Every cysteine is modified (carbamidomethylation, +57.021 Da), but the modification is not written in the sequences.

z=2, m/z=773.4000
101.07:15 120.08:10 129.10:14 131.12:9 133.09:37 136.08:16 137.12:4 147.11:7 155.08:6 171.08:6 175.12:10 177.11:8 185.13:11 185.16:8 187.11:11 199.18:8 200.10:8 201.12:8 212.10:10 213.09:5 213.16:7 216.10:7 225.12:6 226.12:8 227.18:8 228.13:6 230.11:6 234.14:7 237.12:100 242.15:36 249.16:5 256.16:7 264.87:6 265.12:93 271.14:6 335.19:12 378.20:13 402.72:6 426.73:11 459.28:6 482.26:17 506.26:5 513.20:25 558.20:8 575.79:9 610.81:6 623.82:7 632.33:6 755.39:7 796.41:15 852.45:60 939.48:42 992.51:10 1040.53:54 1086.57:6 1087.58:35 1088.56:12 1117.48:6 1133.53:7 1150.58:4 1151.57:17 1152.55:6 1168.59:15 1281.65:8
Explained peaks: {"147.11": "y1", "234.14": "y2", "335.19": "y3", "482.26": "y4", "755.39": "y7", "852.45": "y8", "426.73": "y8^2+", "939.48": "y9", "1040.53": "y10", "1168.59": "y11", "265.12": "b2", "378.20": "b3", "506.26": "b4", "129.10": "y1-18", "1150.58": "y11-18", "1151.57": "y11-17", "575.79": "y11-18^2+", "632.33": "y12-18^2+", "237.12": "a2", "187.11": "internal-SV", "212.10": "internal-QT-18", "230.11": "internal-QT", "242.15": "internal-LQ", "101.07": "imm(Q)", "120.08": "imm(F)", "136.08": "imm(Y)"}
What it could be:
* TYLQTSPSSVFTSK | probable, 90%
Chemical formula: C69H108N16O24; Precursor mass error: +8.5 ppm; Intensity explained: 63%; Bond coverage: 10 of 13; From protein: Arylamine N-acetyltransferase 1 (NAT1, P18440); Precursor neutral mass: 1544.785 Da; Order not fixed by the main ion series: T1-Y2, S8-V10

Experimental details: Material from Homo sapiens was analysed. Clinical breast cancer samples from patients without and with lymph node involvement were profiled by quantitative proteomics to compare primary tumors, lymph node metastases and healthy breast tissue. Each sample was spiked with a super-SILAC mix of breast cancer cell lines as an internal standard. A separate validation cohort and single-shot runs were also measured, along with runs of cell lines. MS/MS fragmentation: HCD.